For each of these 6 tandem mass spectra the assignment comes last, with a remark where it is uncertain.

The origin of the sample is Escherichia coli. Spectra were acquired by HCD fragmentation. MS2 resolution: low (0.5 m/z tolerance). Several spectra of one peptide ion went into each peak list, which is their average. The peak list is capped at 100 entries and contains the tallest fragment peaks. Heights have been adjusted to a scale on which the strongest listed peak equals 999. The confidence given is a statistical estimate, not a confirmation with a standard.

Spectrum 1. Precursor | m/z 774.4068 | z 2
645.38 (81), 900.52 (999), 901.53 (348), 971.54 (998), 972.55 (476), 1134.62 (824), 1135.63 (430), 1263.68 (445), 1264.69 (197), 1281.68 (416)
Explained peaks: y8 = 900.52; y9 +A = 971.54; y10 +Y = 1134.62; y11 +E = 1263.68; y8 M+1 = 901.53; y9 M+1 = 972.55; y10 M+1 = 1135.63; y11 M+1 = 1264.69
Possible identities:
1. AGGVEYAITPEIATR (0.90)
Source protein: Outer membrane protein A (ompA, P0A910)

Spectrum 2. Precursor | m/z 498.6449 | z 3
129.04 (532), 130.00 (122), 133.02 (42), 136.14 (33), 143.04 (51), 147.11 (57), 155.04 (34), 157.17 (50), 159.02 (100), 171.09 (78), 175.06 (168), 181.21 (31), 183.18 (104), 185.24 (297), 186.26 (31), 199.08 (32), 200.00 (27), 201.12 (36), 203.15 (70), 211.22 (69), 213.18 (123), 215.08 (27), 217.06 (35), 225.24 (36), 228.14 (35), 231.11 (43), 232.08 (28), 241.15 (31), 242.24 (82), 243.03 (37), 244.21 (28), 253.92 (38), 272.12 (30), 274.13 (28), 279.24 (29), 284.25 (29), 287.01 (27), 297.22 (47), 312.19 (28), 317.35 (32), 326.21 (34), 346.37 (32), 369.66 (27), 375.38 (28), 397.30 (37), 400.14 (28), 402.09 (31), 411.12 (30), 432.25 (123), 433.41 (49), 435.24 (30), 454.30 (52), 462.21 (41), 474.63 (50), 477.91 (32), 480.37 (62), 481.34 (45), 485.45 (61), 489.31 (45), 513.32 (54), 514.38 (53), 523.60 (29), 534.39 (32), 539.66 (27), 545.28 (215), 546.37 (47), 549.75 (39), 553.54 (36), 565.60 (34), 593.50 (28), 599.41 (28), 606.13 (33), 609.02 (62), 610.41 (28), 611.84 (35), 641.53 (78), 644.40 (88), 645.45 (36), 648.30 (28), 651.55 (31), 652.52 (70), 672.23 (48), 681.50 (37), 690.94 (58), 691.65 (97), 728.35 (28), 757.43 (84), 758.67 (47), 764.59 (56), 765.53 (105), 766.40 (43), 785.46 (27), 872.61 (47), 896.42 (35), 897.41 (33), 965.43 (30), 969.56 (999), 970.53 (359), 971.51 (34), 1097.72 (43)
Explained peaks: y1 +R = 175.06; y3 +AW = 432.25; y4 +I = 545.28; y5 +V = 644.40; y6 +L = 757.43; y8 +PD = 969.56; y9 +K = 1097.72; y12^2+ +VAL = 690.94; b2 +IV = 213.18; b3 +A = 284.25; b4 +L = 397.30; a2 = 185.24; immonium W = 159.02; y3 M+1 = 433.41; y4 M+1 = 546.37; y5 M+1 = 645.45; y8 M+1 = 970.53
Possible identities:
1. IVALKPDLVIAWR (0.99)
Source protein: Vitamin B12-binding protein (btuF, P37028)

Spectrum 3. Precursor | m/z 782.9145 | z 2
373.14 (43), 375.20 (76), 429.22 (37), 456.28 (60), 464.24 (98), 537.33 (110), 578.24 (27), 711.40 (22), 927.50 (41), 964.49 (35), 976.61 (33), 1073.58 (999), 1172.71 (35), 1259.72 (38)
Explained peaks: y4 = 464.24; y9 = 976.61; y10 +P = 1073.58; y10^2+ = 537.33; y11 +V = 1172.71; y12 +S = 1259.72; b4-H2O = 375.20
Possible identities:
1. FGTSVPQATVLTTDK (0.90)
Source protein: Sodium/pantothenate symporter (panF, P16256)

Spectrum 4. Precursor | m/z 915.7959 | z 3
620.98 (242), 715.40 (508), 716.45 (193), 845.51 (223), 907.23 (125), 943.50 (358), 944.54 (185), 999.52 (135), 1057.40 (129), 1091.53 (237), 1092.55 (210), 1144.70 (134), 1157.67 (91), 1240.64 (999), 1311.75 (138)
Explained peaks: y6 = 715.40; y8 +VE = 943.50; y11 +PSL = 1240.64; y11^2+ = 620.98; y12 +A = 1311.75; b9 = 1091.53; b15^2+ = 845.51; y6 M+1 = 716.45; y8 M+1 = 944.54
Possible identities:
1. AWDKNELAYITEAPSLVEPENVTR (0.90)
Source protein: Putative lipoprotein AcfD homolog (yghJ, P0CK95)

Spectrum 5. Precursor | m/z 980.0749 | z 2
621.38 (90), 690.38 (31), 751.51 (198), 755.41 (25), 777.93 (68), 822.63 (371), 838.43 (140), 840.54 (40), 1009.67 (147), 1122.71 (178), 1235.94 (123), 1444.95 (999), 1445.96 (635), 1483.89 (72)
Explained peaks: y7 = 751.51; y8 +A = 822.63; y14 = 1444.95; b7 = 838.43; y6-NH3 = 621.38; y15-H2O^2+ = 777.93; y14 M+1 = 1445.96
Possible identities:
1. AEWQPIILSVALPPGLVR (0.60)
2. other (0.40)

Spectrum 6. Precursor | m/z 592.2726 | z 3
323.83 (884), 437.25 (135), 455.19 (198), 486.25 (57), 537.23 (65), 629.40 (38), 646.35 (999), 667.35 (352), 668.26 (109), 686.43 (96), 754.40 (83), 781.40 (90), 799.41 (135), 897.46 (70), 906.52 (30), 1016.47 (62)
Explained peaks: y5 = 646.35; y5^2+ = 323.83; b4 = 455.19; y5-NH3 = 629.40; b4-H2O = 437.25; b6-H2O = 667.35; b6-H2O M+1 = 668.26
Possible identities:
1. ETSHVMLC[+57.0215]GNPQM[+15.9949]VR (0.60)
2. other (0.40)